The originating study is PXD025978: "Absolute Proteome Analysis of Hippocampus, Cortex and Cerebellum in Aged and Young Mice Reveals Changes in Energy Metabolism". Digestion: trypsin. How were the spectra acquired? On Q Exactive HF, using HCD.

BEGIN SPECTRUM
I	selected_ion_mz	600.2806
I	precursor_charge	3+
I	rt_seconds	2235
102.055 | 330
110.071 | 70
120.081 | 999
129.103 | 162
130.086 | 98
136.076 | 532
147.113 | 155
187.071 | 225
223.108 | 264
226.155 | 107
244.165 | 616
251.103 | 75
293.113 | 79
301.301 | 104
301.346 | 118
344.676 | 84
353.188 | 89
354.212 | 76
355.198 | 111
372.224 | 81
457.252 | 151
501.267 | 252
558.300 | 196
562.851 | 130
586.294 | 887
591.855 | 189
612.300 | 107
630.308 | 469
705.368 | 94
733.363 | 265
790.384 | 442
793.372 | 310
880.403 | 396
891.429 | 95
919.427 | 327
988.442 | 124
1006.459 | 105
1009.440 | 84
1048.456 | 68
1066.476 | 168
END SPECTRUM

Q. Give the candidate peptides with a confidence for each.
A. SRVNEFGESYEEQPK
Estimated probability: 99%

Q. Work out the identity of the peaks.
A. 147.113 -> y1, 244.165 -> y2, 372.224 -> y3, 501.267 -> y4, 630.308 -> y5, 793.372 -> y6, 880.403 -> y7, 1009.440 -> y8, 1066.476 -> y9, 457.252 -> b4, 586.294 -> b5, 733.363 -> b6, 790.384 -> b7, 919.427 -> b8, 1006.459 -> b9, 129.103 -> y1-H2O, 130.086 -> y1-NH3, 226.155 -> y2-H2O, 354.212 -> y3-H2O, 355.198 -> y3-NH3, 612.300 -> y5-H2O, 1048.456 -> y9-H2O, 988.442 -> b9-H2O, 558.300 -> a5, 705.368 -> a6, 891.429 -> a8, 187.071 -> int GE, 223.108 -> int SY-CO, 251.103 -> int SY, 293.113 -> int YE, 102.055 -> imm E, 120.081 -> imm F, 136.076 -> imm Y